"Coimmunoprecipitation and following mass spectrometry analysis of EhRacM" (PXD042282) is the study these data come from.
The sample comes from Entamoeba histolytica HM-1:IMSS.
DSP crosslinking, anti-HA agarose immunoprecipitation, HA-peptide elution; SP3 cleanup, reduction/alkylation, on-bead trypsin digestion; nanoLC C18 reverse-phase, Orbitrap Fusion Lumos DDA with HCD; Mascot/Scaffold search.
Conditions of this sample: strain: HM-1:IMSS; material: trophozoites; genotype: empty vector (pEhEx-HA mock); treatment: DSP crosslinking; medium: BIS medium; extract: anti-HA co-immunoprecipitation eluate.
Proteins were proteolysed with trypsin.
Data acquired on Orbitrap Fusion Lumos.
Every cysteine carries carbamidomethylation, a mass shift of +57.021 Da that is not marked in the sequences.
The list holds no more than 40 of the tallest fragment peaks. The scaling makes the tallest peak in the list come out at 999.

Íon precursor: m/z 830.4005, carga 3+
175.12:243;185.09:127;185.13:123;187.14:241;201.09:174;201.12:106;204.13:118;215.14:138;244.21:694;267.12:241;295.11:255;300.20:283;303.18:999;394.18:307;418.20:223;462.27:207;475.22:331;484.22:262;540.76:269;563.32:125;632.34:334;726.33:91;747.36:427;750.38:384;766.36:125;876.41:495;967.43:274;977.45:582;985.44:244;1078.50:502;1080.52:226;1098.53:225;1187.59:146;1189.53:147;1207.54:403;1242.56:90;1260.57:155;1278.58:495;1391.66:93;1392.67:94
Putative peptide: M[Oxidation]FVGQFGTTLIAETTEDTIDQR
Confidence: secure, 99%
Matched intensity: 70%; Cleavages seen: 15 of 21; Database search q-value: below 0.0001; Protein match: Uncharacterized protein (EHI_135020, C4M0Y9); Order not fixed by the main ion series: M1-F2, G4-F6, G7-T9, T18-I19
Interpreted peaks: y1 175.12 | int(IA) 185.13 | int(TL-CO) 187.14 | int(AE) 201.09 | int(TL) 215.14 | a2 267.12 | b2 295.11 | y2 303.18 | b3 394.18 | y3 418.20 | y5 632.34 | b6 726.33 | y6 747.36 | y7 876.41 | b9-H2O 967.43 | y8 977.45 | b9 985.44 | y9 1078.50 | b10-H2O 1080.52 | b10 1098.53 | y10-H2O 1189.53 | y10 1207.54 | y11-H2O 1260.57 | y11 1278.58 | y12 1391.66 | y12 M+1 1392.67